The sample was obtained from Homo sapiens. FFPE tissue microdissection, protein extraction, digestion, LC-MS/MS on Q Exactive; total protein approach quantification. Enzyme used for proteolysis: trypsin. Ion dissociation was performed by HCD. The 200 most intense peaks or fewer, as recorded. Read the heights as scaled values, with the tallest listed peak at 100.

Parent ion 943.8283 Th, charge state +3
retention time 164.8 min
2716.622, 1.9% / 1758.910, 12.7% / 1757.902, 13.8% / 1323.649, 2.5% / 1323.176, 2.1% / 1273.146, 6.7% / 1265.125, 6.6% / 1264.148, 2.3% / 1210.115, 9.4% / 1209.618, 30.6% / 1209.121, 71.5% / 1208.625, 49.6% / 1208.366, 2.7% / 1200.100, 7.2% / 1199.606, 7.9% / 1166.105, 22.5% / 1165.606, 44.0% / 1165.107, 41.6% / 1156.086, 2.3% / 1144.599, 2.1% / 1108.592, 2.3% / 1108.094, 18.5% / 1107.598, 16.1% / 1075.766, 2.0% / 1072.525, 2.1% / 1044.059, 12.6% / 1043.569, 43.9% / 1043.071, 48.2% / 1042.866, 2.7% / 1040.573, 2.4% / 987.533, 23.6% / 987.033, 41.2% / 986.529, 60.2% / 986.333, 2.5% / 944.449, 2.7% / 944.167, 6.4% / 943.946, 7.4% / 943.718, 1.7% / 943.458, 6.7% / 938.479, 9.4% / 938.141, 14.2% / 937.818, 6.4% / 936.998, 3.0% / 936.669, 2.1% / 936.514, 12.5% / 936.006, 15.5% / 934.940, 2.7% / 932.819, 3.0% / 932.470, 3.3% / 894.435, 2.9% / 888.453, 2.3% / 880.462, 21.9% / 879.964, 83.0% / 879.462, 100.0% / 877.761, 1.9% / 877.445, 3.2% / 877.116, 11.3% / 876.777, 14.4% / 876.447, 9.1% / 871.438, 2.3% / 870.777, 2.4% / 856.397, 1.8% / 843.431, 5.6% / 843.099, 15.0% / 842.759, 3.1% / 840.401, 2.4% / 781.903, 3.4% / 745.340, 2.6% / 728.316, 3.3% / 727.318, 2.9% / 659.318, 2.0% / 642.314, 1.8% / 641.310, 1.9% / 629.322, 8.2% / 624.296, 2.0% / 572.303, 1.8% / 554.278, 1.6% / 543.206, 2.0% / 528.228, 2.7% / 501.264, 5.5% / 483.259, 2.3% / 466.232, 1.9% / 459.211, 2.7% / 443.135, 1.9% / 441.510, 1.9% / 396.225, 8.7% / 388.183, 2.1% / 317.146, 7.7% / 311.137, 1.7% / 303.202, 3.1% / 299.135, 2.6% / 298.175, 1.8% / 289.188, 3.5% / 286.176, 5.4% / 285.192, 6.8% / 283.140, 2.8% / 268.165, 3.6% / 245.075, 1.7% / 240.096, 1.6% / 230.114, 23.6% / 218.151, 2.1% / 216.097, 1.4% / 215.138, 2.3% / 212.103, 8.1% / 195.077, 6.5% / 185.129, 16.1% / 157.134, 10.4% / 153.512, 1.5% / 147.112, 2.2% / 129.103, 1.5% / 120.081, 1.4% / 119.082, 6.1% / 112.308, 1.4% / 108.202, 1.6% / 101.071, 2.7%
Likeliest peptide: LATQSN[Deamidated]EITIPVTFESRAQLGGPEAAK (near certain, 99%)
Calculated mass: 2828.4556 Da | Error: +2.6 ppm | Cleavages seen: 14 of 26 | Source protein: Heat shock protein beta-1 (HSPB1, P04792) | Location: 172-198 | Taxon: Homo sapiens | Observed mass: 2828.463 Da | Residues whose order the peaks leave open: L1-A2, P11-L20, G22-E24
Marked peaks: imm Q at 101.071 | imm F at 120.081 | y1-H2O at 129.103 | y1 at 147.112 | a2 at 157.134 | b2 at 185.129 | internal-GGP at 212.103 | internal-IT at 215.138 | internal-QS at 216.097 | y2 at 218.151 | internal-TQ at 230.114 | internal-N[Deamidated]E at 245.075 | b3-H2O at 268.165 | b3 at 286.176 | y3 at 289.188 | internal-PVT at 298.175 | internal-TQS-H2O at 299.135 | internal-TQS at 317.146 | internal-ATQS at 388.183 | b4-H2O at 396.225 | internal-N[Deamidated]EIT at 459.211 | b5-H2O at 483.259 | b5 at 501.264 | y6 at 572.303 | y7 at 629.322 | b7-H2O at 727.318 | b7-NH3 at 728.316 | b7 at 745.340 | b8-H2O at 840.401 | y17++ at 879.462 | y17++ iso1 at 879.964 | y17++ iso2 at 880.462 | y18++ at 936.006 | y18++ iso1 at 936.514 | parent-H2O+++ at 937.818 | parent-NH3+++ at 938.141 | parent-NH3+++ iso1 at 938.479 | y19++ at 986.529 | y19++ iso1 at 987.033 | y19++ iso2 at 987.533 | y20++ at 1043.071 | y20++ iso1 at 1043.569 | y21++ at 1107.598 | y21++ iso1 at 1108.094 | y21++ iso2 at 1108.592 | y22++ at 1165.107 | y22++ iso1 at 1165.606 | y22++ iso2 at 1166.105 | y23-H2O++ at 1199.606 | y23-H2O++ iso1 at 1200.100 | y23++ at 1208.625 | y23++ iso1 at 1209.121 | y23++ iso2 at 1209.618 | y23++ iso3 at 1210.115 | y24-NH3++ at 1264.148 | y25++ at 1323.176 | y17 at 1757.902 | y17 iso1 at 1758.910